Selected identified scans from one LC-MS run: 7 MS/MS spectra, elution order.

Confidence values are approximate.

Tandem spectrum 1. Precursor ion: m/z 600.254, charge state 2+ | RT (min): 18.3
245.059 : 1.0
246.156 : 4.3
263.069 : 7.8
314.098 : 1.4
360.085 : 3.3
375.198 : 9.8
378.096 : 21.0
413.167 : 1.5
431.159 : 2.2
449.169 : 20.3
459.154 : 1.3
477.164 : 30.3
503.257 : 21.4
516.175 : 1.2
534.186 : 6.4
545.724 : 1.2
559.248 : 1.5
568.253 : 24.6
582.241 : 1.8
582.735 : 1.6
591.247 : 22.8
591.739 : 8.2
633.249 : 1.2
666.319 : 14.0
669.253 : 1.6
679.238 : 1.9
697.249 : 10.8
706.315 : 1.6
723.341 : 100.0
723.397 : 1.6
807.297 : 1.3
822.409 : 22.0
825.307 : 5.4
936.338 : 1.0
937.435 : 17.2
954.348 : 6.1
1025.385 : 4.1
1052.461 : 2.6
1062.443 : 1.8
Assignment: M(ox)DDVGYQEAR
Confidence: confident, 99%
Alternative assignments: nothing close
Elemental formula: C48H74N14O20S; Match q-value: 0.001; From protein: Elongation factor 1-alpha (ef1a, A0A060HQ54)
Ions assigned:
* 245.059 = b2-H2O
* 246.156 = y2
* 263.069 = b2
* 314.098 = b3-CH4SO
* 360.085 = b3-H2O
* 375.198 = y3
* 378.096 = b3
* 413.167 = b4-CH4SO
* 449.169 = a4
* 459.154 = b4-H2O
* 477.164 = b4
* 503.257 = y4
* 516.175 = b5-H2O
* 534.186 = b5
* 568.253 = p-CH4SO++
* 591.247 = p-H2O++
* 591.739 = p-NH3++
* 633.249 = b6-CH4SO
* 666.319 = y5
* 669.253 = a6
* 679.238 = b6-H2O
* 697.249 = b6
* 706.315 = y6-NH3
* 723.341 = y6
* 807.297 = b7-H2O
* 822.409 = y7
* 825.307 = b7
* 936.338 = b8-H2O
* 937.435 = y8
* 954.348 = b8
* 1025.385 = b9
* 1052.461 = y9

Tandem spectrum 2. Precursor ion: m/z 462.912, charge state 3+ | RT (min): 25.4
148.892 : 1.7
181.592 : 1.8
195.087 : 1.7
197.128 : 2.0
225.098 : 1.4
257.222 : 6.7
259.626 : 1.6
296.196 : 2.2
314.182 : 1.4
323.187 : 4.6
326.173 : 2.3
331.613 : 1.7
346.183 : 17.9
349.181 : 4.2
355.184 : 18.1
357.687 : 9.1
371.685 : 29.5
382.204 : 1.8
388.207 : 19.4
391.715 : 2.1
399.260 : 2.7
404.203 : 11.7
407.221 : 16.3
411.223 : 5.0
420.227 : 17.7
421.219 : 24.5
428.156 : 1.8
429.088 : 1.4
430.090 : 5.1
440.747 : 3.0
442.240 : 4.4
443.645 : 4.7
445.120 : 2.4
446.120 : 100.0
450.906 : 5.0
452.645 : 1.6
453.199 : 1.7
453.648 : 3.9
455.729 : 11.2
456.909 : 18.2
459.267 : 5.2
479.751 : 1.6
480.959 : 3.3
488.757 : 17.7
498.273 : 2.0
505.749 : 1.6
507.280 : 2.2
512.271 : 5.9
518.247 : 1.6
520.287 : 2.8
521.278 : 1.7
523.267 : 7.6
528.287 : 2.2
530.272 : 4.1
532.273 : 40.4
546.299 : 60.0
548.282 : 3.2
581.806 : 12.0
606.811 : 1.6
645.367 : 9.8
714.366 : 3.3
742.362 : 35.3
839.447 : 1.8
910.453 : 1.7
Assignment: (pyro)-QIVSHGHVSIGNR
Confidence: confident, 99%
Alternative assignments: nothing close
Elemental formula: C59H95N21O18; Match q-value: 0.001; From protein: Small ribosomal subunit protein uS4 (rps4p, A0A060HHK3)
Ions assigned:
* 195.087 = internal-HG
* 197.128 = a2
* 225.098 = internal-SH
* 296.196 = a3
* 314.182 = y6-H2O++
* 323.187 = y6++
* 346.183 = y3
* 355.184 = y10+++
* 371.685 = b7++
* 388.207 = y11+++
* 391.715 = y7++
* 411.223 = b4
* 420.227 = y8++
* 421.219 = b8++
* 442.240 = y4-NH3
* 455.729 = b9-H2O++
* 456.909 = p-H2O+++
* 459.267 = y4
* 479.751 = y9-H2O++
* 488.757 = y9++
* 512.271 = b10-H2O++
* 520.287 = a5
* 521.278 = b10++
* 523.267 = y10-H2O++
* 528.287 = y5-H2O
* 530.272 = b5-H2O
* 532.273 = y10++
* 546.299 = y5
* 548.282 = b5
* 581.806 = y11++
* 606.811 = b12++
* 645.367 = y6
* 714.366 = a7
* 742.362 = b7
* 839.447 = y8
* 910.453 = b9-H2O

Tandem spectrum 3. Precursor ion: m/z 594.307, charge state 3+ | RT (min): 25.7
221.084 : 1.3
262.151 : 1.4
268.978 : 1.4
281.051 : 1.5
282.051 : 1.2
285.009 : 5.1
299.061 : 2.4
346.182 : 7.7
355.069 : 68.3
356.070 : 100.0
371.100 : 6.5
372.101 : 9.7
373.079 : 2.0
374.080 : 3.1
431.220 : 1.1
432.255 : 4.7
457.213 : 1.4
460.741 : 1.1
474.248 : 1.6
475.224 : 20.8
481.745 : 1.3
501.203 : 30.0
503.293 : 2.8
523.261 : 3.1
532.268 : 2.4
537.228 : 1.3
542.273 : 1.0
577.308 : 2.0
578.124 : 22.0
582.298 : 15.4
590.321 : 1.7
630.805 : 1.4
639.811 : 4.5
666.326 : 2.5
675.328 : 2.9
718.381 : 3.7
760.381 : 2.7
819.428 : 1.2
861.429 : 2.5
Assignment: TEKEPLYTTQSAGISR
Confidence: fairly confident, 90%
Alternative assignments: nothing close
Elemental formula: C76H125N21O28; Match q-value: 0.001; From protein: Putative transcriptional regulator, AsnC family (NVIE_029960, A0A060HP53)
Ions assigned:
* 262.151 = y2
* 431.220 = b7++
* 432.255 = y4
* 460.741 = y9++
* 481.745 = b8++
* 503.293 = y5
* 523.261 = b9-H2O++
* 532.268 = b9++
* 542.273 = y10++
* 590.321 = y6
* 630.805 = b11-H2O++
* 639.811 = b11++
* 666.326 = b12-H2O++
* 675.328 = b12++
* 718.381 = y7
* 760.381 = b14++
* 819.428 = y8
* 861.429 = b7

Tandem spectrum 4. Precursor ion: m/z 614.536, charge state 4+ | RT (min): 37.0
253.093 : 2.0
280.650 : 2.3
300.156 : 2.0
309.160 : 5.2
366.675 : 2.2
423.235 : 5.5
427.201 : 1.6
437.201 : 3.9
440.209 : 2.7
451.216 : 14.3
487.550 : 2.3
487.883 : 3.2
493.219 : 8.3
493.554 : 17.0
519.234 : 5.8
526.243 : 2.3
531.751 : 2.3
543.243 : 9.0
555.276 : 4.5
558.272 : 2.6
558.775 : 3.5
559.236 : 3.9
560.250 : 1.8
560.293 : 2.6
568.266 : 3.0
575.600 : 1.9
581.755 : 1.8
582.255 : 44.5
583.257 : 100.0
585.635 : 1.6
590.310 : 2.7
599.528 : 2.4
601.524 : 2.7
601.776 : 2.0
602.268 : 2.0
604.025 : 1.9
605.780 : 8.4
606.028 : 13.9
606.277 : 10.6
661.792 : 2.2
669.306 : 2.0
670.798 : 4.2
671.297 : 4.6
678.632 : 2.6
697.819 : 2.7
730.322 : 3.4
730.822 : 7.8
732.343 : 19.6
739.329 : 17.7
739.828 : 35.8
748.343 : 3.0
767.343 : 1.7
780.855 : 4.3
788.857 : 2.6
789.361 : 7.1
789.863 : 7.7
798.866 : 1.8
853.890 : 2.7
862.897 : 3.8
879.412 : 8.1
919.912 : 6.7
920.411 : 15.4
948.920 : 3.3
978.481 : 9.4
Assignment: RGSSMVNFVHDYTTQDGHTFR
Confidence: fairly confident, 90%
Alternative assignments: nothing close
Elemental formula: C105H155N33O34S; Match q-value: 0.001; From protein: 30S ribosomal protein S3ae (rps3ae, A0A060HH27)
Ions assigned:
* 280.650 = y4++
* 300.156 = y5-H2O++
* 309.160 = y5++
* 366.675 = b7++
* 423.235 = y3
* 440.209 = b8++
* 493.219 = y12+++
* 519.234 = b5
* 526.243 = y13+++
* 531.751 = y9++
* 558.272 = b10++
* 558.775 = b10++ isotope
* 560.293 = y4
* 661.792 = y11-H2O++
* 670.798 = y11++
* 671.297 = y11++ isotope
* 730.322 = y12-H2O++
* 732.343 = b7
* 739.329 = y12++
* 788.857 = y13++
* 789.361 = b14-H2O++
* 789.863 = b14-H2O++ isotope
* 853.890 = b15-NH3++
* 879.412 = b8
* 919.912 = b16++
* 978.481 = b9

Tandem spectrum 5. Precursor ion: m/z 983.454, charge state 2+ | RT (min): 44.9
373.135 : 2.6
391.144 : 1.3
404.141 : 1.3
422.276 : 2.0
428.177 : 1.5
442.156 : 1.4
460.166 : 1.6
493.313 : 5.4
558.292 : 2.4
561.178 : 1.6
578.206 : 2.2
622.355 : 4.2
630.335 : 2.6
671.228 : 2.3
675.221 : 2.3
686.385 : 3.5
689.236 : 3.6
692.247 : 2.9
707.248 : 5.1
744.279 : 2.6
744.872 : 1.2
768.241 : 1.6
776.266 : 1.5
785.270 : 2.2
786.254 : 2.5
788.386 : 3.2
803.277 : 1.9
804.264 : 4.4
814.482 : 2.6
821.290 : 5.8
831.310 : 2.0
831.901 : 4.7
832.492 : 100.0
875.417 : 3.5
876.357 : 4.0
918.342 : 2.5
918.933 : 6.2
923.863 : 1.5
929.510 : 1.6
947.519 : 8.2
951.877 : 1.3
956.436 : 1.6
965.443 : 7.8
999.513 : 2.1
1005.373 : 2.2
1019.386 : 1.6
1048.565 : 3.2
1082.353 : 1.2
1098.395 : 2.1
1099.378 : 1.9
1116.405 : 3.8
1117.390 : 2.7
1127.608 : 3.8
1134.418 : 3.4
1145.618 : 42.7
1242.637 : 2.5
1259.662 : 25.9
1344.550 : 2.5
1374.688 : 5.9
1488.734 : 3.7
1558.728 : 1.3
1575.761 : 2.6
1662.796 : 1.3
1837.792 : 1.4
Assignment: (ac)-SSSSSNDNPTDPIEAFKK
Confidence: confident, 99%
Alternative assignments: nothing close
Elemental formula: C82H128N22O34; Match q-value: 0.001; From protein: SpoVT-AbrB domain-containing protein (NVIE_002490, A0A060HGI1)
Ions assigned:
* 373.135 = b4-H2O
* 391.144 = b4
* 404.141 = internal-SSND
* 422.276 = y3
* 428.177 = internal-DNPT
* 460.166 = b5-H2O
* 493.313 = y4
* 558.292 = internal-PIEAF
* 622.355 = y5
* 630.335 = y11++
* 686.385 = internal-PIEAFK
* 689.236 = b7-H2O
* 707.248 = b7
* 744.872 = y13++
* 788.386 = y14++
* 803.277 = b8-H2O
* 804.264 = b8-NH3
* 814.482 = y7-H2O
* 821.290 = b8
* 831.901 = y15++
* 832.492 = y7
* 875.417 = y16++
* 918.342 = b9
* 918.933 = y17++
* 929.510 = y8-H2O
* 947.519 = y8
* 1019.386 = b10
* 1048.565 = y9
* 1116.405 = b11-H2O
* 1117.390 = b11-NH3
* 1127.608 = y10-H2O
* 1134.418 = b11
* 1145.618 = y10
* 1242.637 = y11-NH3
* 1259.662 = y11
* 1344.550 = b13
* 1374.688 = y12
* 1488.734 = y13
* 1558.728 = y14-NH3
* 1575.761 = y14
* 1662.796 = y15

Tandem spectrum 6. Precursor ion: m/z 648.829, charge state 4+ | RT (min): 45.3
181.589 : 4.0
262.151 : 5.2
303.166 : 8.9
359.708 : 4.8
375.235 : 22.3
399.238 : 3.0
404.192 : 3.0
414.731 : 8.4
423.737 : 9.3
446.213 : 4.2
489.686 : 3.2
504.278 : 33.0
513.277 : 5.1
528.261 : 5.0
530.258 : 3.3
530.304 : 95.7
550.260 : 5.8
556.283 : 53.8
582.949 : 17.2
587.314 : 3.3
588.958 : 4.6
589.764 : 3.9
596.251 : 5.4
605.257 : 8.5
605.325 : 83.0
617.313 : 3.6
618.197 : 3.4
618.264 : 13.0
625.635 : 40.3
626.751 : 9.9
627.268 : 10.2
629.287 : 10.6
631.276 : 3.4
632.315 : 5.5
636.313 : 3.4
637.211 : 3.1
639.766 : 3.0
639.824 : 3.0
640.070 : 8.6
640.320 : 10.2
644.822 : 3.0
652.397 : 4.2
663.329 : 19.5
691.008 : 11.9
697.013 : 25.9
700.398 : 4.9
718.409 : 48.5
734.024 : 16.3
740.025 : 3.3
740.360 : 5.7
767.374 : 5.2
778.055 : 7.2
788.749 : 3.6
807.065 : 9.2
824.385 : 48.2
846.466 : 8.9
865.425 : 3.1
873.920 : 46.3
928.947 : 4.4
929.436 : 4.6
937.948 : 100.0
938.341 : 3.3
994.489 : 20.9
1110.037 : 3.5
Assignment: DNFGPKPVEAGKEYDVQITEISR
Confidence: fairly confident, 90%
Alternative assignments: nothing close
Elemental formula: C114H178N30O39; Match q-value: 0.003; From protein: TRAM domain-containing protein (NVIE_003690, A0A060HGU0)
Ions assigned:
* 262.151 = y2
* 303.166 = y5++
* 359.708 = y6++
* 375.235 = y3
* 414.731 = y7-H2O++
* 423.737 = y7++
* 504.278 = y4
* 528.261 = b10++
* 582.949 = b16+++
* 587.314 = y5-H2O
* 605.325 = y5
* 625.635 = b17+++
* 663.329 = b18+++
* 697.013 = b19+++
* 700.398 = y6-H2O
* 718.409 = y6
* 740.025 = b20+++
* 740.360 = b20+++ isotope
* 824.385 = b15++
* 846.466 = y7
* 873.920 = b16++
* 928.947 = b17-H2O++
* 929.436 = b17-NH3++
* 937.948 = b17++
* 994.489 = b18++

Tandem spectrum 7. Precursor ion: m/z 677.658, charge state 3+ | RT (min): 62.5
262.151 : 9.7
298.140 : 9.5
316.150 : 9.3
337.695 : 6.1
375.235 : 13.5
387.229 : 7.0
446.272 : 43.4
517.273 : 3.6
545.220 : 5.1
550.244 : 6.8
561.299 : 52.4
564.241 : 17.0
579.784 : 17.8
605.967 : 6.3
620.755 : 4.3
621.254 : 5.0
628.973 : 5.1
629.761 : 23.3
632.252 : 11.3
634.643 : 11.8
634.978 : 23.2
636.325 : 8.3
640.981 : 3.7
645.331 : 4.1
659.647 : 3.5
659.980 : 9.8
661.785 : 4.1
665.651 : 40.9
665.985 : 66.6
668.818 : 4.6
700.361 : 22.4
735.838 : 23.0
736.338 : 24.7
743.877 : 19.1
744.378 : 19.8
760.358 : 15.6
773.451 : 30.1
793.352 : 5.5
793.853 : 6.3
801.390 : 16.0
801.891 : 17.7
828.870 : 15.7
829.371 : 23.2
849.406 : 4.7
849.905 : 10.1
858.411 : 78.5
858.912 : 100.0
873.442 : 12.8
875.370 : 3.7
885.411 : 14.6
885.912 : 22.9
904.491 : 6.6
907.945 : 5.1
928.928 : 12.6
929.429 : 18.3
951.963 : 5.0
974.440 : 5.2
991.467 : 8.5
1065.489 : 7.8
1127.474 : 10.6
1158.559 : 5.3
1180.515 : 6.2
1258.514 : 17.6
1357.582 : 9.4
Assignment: (ac)-SSVNDSPNHFMVLDAISR
Confidence: confident, 99%
Alternative assignments: nothing close
Elemental formula: C86H135N25O30S; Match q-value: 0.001; From protein: Uncharacterized protein (NVIE_020970, A0A060HLJ3)
Ions assigned:
* 262.151 = y2
* 298.140 = b3-H2O
* 316.150 = b3
* 337.695 = y6++
* 375.235 = y3
* 387.229 = y7++
* 446.272 = y4
* 517.273 = y9-H2O++
* 545.220 = b5
* 561.299 = y5
* 564.241 = b10++
* 620.755 = b11-H2O++
* 621.254 = b11-NH3++
* 629.761 = b11++
* 632.252 = b6
* 634.643 = y17+++
* 634.978 = y17+++ isotope
* 700.361 = y12++
* 735.838 = b13++
* 736.338 = b13++ isotope
* 743.877 = y13++
* 744.378 = y13++ isotope
* 773.451 = y7
* 793.352 = b14++
* 793.853 = b14++ isotope
* 801.390 = y14++
* 801.891 = y14++ isotope
* 828.870 = b15++
* 829.371 = b15++ isotope
* 849.406 = y15-H2O++
* 849.905 = y15-NH3++
* 858.411 = y15++
* 858.912 = y15++ isotope
* 885.411 = b16++
* 885.912 = b16++ isotope
* 904.491 = y8
* 907.945 = y16++
* 928.928 = b17++
* 929.429 = b17++ isotope
* 1127.474 = b10
* 1258.514 = b11
* 1357.582 = b12

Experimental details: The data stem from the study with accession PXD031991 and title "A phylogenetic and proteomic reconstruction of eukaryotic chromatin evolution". Nuclei isolation, acid (HCl or H2SO4) histone extraction, TCA precipitation; propionic anhydride derivatization, trypsin digestion, phenyl isocyanate derivatization; EASY-nLC 1000, 50 cm C18, 90 min gradient, Orbitrap Fusion Lumos, positive DDA with CID and HCD. Experimental condition: organism: Acanthamoeba castellanii; extract: acid-extracted histones. Cleaved with trypsin. Note that the data were acquired on Orbitrap Fusion Lumos with CID fragmentation.